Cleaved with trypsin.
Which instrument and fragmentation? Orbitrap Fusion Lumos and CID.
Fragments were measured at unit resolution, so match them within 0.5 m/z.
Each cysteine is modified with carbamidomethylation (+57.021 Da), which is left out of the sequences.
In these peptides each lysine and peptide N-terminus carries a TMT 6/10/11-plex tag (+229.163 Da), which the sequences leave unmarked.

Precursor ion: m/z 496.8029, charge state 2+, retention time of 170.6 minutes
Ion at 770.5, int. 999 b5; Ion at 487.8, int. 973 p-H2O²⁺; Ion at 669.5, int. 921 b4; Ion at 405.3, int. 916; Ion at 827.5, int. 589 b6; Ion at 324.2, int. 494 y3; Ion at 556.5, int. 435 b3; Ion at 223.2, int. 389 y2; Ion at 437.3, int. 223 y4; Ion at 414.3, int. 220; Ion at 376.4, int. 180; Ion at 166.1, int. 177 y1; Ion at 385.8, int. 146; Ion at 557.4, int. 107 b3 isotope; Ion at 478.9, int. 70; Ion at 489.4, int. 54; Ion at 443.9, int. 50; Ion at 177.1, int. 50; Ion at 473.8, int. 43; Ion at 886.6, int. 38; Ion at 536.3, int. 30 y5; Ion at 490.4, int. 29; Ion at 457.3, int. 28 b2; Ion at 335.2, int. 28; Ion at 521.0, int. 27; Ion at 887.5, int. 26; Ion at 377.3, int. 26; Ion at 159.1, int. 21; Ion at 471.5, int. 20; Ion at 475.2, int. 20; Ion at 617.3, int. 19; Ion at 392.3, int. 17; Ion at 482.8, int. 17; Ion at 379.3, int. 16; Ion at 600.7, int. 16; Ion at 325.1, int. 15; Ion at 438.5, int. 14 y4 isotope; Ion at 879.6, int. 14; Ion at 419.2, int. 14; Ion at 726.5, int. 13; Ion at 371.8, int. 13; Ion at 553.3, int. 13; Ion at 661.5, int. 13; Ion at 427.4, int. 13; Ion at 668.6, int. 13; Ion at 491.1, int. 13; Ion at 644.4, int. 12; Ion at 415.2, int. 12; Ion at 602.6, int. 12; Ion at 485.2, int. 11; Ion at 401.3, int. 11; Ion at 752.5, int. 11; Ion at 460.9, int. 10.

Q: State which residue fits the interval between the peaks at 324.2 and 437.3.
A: With a residue mass of 113.1, leucine or isoleucine (L/I) matches the gap of 113.1.

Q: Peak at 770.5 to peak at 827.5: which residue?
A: Observed 57.0, residue mass 57.0, matched to glycine (G).

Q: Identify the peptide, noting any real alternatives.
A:
#1 NLVLTGF (99%)

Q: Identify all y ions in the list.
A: y1, y2, y3, y4 and y5.